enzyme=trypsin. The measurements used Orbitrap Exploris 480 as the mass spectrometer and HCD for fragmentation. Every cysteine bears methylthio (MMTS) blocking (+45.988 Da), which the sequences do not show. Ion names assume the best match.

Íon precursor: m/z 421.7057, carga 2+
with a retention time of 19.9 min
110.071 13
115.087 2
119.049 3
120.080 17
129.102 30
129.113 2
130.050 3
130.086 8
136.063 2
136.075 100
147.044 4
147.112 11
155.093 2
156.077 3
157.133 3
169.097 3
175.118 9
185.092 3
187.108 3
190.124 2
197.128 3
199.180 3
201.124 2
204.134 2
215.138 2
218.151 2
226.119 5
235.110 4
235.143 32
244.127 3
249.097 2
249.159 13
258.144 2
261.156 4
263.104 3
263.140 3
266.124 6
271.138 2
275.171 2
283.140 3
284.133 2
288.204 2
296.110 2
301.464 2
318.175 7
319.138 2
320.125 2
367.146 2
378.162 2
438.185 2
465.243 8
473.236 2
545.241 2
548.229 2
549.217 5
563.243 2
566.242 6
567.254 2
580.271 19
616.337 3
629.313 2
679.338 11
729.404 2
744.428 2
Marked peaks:
147.112  y1
261.156  y2
318.175  y3
465.243  y4
580.271  y5
679.338  y6
263.140  b2
378.162  b3
129.102  y1-H2O
130.086  y1-NH3
244.127  y2-NH3
563.243  y5-NH3
235.143  a2
263.104  int. DF
319.138  int. FGN
320.125  int. DFG
120.080  immonium F
136.075  immonium Y
Putative peptide: YVDFGNK, 0.99
Chemical formula: C39H55N9O12
Calculated monoisotopic mass: 841.3970 Da
Intensity explained: 64%
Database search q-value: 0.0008